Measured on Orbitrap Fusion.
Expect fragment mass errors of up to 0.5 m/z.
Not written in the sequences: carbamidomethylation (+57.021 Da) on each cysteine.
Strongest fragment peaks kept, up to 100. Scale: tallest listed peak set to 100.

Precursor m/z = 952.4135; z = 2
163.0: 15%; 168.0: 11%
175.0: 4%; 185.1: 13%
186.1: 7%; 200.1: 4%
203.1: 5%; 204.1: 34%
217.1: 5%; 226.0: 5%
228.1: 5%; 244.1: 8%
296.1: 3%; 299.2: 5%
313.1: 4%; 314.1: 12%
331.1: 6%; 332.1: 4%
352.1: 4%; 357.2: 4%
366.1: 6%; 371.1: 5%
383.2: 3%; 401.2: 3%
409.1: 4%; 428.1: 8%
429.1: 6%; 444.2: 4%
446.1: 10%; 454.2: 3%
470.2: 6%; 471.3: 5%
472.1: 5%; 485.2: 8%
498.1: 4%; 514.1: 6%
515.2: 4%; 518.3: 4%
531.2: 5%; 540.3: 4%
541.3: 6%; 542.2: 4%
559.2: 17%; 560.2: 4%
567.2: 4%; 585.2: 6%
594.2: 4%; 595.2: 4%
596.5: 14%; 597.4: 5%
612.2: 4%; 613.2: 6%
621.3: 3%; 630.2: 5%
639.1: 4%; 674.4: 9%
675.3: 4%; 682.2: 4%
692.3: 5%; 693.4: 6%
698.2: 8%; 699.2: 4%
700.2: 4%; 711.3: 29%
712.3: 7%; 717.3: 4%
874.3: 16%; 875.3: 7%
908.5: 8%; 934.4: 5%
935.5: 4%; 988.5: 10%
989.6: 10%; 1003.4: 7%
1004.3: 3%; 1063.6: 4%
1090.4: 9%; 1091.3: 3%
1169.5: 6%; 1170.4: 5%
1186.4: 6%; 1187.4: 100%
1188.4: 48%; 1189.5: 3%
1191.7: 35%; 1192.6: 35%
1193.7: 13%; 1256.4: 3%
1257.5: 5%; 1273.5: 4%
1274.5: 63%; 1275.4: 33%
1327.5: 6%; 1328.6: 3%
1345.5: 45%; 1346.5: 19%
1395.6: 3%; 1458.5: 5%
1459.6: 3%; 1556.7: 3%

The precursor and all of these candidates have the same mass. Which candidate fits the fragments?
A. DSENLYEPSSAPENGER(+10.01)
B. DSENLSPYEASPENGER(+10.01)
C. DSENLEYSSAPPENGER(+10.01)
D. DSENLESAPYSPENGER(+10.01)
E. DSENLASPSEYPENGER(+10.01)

E
Totals of matched b and y ions: 12 for A, 13 for B, 12 for C, 12 for D and 20 for E.

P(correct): 0.99
What each peak is:
y1 185.1
y2 314.1
y3 371.1
y4 485.2
y6 711.3
y7 874.3
y8 1003.4
y9 1090.4
y10 1187.4
y10^2+ 594.2
y11 1274.5
y12 1345.5
y13 1458.5
b2 203.1
b4 446.1
b5 559.2
b6 630.2
b7 717.3
y1-17 168.0
y2-18 296.1
y10-18 1169.5
y11-18 1256.4
y11-17 1257.5
y12-18 1327.5
b4-18 428.1
b5-18 541.3
b6-18 612.2
b6-17 613.2
b7-17 700.2
b12-17 1273.5
a2 175.0
a5 531.2
b5 13C 560.2
y6 13C 712.3
y7 13C 875.3
y8 13C 1004.3
y9 13C 1091.3
y10 13C 1188.4
y11 13C 1275.4
y12-18 13C 1328.6
y12 13C 1346.5
y13 13C 1459.6